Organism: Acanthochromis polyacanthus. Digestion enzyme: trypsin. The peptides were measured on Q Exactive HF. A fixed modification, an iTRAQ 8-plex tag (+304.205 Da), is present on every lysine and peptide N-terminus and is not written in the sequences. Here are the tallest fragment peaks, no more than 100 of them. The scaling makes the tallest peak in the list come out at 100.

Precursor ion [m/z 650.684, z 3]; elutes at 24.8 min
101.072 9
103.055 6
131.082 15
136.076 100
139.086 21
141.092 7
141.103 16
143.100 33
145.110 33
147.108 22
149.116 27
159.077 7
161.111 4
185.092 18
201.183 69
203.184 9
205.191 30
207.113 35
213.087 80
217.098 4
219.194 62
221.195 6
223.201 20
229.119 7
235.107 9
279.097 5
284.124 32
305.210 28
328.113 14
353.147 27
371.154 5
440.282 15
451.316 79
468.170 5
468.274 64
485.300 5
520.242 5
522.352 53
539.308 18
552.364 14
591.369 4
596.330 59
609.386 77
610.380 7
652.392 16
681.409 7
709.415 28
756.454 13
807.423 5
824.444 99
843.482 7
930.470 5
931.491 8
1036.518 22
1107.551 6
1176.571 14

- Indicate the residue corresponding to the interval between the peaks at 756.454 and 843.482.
  Peak-to-peak difference 87.028; matches serine (S), residue mass 87.032.

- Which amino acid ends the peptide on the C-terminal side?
  K = lysine.

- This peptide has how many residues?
  It contains 12 residues.

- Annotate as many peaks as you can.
  451.316: y1 +K, 522.352: y2 +A, 609.386: y3 +S, 756.454: y4 +F, 843.482: y5 +S, 468.274: b1 +Y, 596.330: b2 +Q, 709.415: b3 +I, 824.444: b4 +D, 1036.518: b6 +PD, 1107.551: b7 +A, 591.369: y3-H2O, 807.423: b4-NH3, 1176.571: b8-H2O, 440.282: a1, 131.082: AS-CO internal, 159.077: AS internal, 185.092: DP-CO internal, 207.113: SF-CO internal, 213.087: DP internal, 217.098: SF-H2O internal, 229.119: ID internal, 235.107: SF internal, 284.124: PDA internal, 328.113: DPD internal, 371.154: PDAS internal, 101.072: imm. Q, 136.076: imm. Y, 305.210: cleaved tag

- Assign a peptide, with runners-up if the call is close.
  YQIDPDASFSAK
Conf.: confident
Alternative assignments: none found

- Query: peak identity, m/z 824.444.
  What appears at m/z 824.444 is b4, namely the first 4 residues (YQID), charge 1+.

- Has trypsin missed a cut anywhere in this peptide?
  No missed cleavages.

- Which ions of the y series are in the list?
  y1, y2, y3, y4 and y5.